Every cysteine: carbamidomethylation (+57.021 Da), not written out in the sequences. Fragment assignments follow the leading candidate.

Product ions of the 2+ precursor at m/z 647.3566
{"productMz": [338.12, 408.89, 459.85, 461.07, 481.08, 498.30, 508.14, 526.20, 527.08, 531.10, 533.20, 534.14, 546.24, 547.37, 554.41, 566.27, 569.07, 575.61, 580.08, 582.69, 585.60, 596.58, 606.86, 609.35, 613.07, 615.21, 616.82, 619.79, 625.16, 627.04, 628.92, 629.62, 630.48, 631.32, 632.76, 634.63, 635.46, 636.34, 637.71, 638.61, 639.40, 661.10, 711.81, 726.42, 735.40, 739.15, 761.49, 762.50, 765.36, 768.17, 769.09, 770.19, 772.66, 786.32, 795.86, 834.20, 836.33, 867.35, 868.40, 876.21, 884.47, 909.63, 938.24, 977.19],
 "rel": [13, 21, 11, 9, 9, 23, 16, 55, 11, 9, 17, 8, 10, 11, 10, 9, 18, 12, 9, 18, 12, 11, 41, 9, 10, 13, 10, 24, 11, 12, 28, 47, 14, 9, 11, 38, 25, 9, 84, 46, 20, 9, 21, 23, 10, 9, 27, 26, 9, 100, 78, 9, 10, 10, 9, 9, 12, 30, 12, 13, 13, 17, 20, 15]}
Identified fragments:
768.17 y7+
867.35 y8+
938.24 y9+
526.20 b5+
834.20 b8+
338.12 b3-H2O+
508.14 b5-H2O+
527.08 b5+ isotope
868.40 y8+ isotope
Candidate: ELLAVPNPSPEK (very likely, 90%)
PTMs: none
Chemical formula: C58H96N14O19
Theoretical neutral mass: 1292.6976 Da
Share of listed intensity explained: 21%
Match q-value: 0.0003
From protein: Uncharacterized protein (KP509_34G001900, A0A8T2QI90)
Residues: 193-204
Precursor neutral mass: 1292.699 Da

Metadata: The sample was obtained from Ceratopteris richardii. Sample conditions: run type: fraction series; material: frond extract; extract: native extract, size exclusion chromatography. Proteins were digested with trypsin. Analysis was carried out on Orbitrap Fusion. Fragment masses are of low resolution, good to about 0.5 m/z.